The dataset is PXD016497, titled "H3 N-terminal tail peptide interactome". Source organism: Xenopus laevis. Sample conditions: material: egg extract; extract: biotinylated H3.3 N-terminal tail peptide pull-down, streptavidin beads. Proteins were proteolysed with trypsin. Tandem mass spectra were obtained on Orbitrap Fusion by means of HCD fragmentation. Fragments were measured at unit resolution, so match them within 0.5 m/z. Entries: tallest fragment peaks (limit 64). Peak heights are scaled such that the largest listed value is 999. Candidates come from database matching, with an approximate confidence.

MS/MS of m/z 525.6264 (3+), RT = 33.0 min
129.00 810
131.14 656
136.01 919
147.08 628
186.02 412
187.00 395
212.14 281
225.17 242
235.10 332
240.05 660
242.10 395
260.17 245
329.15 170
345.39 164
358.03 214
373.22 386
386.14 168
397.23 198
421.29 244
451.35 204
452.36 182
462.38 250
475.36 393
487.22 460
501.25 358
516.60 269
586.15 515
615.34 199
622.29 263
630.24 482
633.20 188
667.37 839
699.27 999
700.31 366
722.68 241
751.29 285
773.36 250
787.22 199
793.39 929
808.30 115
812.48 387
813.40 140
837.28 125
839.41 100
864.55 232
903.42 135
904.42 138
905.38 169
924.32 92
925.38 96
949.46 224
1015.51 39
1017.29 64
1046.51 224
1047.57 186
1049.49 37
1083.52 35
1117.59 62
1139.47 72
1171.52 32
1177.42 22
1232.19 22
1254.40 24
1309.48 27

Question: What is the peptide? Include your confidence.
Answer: LQSEAPHIIVGTPGR, probability 0.99

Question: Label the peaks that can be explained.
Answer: 699.27 [y7], 667.37 [y13^2], 586.15 [y6], 487.22 [y5], 242.10 [b2], 475.36 [y9^2], 812.48 [y8], 373.22 [y11^3 or b7-H2O^2], 700.31 [y7 M+1], 501.25 [a5], 225.17 [b2-NH3], 949.46 [y9], 1046.51 [y10], 1047.57 [y10 M+1], 329.15 [y3 or b3], 813.40 [y8 M+1], 1117.59 [y11]

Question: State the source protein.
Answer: RNA helicase (O42577), residues 153 to 167 (shared; other genes: 2).

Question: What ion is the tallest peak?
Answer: The ion y7 accounts for m/z 699.27: the last 7 residues (IVGTPGR), charge 1+.

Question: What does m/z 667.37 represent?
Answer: The peak at m/z 667.37 is assigned to y13^2, which represents the last 13 residues (SEAPHIIVGTPGR), charge 2+.